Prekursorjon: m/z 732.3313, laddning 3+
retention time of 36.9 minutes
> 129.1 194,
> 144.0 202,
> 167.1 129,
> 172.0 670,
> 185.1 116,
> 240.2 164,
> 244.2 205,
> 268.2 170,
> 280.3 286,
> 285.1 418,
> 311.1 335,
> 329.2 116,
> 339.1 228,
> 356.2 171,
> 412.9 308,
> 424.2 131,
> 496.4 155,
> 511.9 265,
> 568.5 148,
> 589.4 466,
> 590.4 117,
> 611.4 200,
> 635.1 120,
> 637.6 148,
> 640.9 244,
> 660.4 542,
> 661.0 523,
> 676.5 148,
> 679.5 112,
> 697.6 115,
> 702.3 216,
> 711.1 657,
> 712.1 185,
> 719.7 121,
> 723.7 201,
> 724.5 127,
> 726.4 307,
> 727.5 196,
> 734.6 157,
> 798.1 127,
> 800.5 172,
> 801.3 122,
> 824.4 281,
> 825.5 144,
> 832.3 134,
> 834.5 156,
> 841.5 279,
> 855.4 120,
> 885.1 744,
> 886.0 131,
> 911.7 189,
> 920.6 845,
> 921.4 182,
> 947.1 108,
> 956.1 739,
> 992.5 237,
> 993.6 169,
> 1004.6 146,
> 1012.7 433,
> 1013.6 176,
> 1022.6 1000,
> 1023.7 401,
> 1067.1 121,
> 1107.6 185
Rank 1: (+43.01)-QLAASSQDMIDHEHPESTR
Confidence: fairly confident
Theoretical neutral mass: 2193.9709 Da | Intensity explained: 39% | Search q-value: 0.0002 | Neutral mass: 2193.972 Da
Fragment ions:
920.6	y16²⁺
885.1	y15²⁺
956.1	y17²⁺
172.0	b1
589.4	y5
1012.7	y18²⁺
285.1	b2
726.4	y6
841.5	y14²⁺
992.5	y8
1107.6	y9
356.2	b3
268.2	b2-NH3
993.6	y8 iso1
676.5	y11²⁺
798.1	y13²⁺
855.4	y7
590.4	y5 iso1
947.1	y17-H2O²⁺

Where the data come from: The biological material was derived from Mus musculus. The protease used was trypsin. Instrument and fragmentation method: Orbitrap Fusion ETD, HCD. Fragment tolerance: 0.5 m/z.